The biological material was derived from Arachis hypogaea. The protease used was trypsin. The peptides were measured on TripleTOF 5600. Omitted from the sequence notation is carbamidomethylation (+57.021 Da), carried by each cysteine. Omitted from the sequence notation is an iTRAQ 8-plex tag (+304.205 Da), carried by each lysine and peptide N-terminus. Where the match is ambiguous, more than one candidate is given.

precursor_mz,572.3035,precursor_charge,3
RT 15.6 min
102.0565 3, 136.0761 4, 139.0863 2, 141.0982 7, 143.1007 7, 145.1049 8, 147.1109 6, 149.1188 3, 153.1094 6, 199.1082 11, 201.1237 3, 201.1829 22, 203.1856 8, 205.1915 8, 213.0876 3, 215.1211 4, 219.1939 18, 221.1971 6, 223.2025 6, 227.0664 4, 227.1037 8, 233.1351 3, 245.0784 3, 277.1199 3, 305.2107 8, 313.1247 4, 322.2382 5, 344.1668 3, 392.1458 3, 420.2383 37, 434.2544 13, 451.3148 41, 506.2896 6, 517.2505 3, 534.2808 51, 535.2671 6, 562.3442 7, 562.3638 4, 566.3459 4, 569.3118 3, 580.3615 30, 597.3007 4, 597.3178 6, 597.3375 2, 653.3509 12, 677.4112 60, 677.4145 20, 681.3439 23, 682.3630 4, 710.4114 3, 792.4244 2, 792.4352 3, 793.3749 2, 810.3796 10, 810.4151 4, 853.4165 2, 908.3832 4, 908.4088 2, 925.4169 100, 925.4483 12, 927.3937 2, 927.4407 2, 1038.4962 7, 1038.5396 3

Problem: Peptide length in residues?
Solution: Its length is 9 residues.

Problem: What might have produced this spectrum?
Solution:
  DNFEDLPEK: high, 99%

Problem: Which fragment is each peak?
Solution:
internal PE-28	199.1082
internal PE	227.1037
cleaved tag	305.2107
internal FED	392.1458
b1	420.2383
y1	451.3148
a2	506.2896
b2-17	517.2505
b2	534.2808
y2-18	562.3442
y2	580.3615
a3	653.3509
y3	677.4145
b3	681.3439
b4-17	793.3749
b4	810.3796
b5-17	908.3832
b5	925.4169
b6	1038.4962

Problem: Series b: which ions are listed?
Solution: b1, b2, b3, b4, b5 and b6.

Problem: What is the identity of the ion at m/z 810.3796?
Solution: The peak at m/z 810.3796 is the ion b4, which here means the first 4 residues (DNFE), charge 1+.

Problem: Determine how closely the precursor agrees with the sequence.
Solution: The calculated m/z equals 572.3084; accordingly, the error equals -8.6 ppm.

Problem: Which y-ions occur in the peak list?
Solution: y1, y2 and y3.